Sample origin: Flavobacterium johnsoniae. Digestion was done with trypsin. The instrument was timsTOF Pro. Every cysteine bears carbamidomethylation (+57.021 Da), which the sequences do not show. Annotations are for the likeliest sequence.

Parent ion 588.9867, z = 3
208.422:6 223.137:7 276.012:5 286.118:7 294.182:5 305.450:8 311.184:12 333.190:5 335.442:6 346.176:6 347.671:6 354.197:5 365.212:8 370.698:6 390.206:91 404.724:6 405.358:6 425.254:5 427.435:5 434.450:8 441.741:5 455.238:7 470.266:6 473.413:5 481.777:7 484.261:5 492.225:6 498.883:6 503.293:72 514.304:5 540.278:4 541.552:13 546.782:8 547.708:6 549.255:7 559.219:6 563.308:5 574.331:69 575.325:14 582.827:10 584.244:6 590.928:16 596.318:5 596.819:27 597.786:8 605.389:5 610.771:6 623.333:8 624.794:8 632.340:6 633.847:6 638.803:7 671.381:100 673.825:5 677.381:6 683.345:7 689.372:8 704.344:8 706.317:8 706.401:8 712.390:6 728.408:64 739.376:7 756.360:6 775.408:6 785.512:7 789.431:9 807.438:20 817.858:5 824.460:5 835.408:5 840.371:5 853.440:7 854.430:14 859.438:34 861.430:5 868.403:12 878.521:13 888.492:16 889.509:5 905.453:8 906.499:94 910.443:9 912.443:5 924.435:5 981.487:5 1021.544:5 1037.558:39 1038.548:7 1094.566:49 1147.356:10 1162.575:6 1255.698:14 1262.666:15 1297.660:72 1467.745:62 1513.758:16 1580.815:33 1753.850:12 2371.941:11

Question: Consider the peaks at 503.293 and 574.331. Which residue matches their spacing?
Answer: Gap 71.038: alanine (A), residue mass 71.037.

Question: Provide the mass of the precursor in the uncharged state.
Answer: 1763.938 Da, i.e. (m/z − 1.00728) × 3.

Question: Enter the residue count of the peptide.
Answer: Residue count: 18.

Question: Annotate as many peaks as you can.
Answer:
294.182 b6-H2O(2+)
333.190 y3
390.206 y4
503.293 y5
574.331 y6
596.318 b12(2+)
605.389 b6
671.381 y7
728.408 y8
789.431 b8-H2O
807.438 b8
859.438 y9
888.492 b9-H2O
906.499 b9
1037.558 b10
1094.566 b11
1262.666 b13
1467.745 y15
1580.815 y16

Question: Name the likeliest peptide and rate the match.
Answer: AIIGIHN[Deamidated]SVMGPALGGTR - 0.95

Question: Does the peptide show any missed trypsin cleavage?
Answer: No site was missed.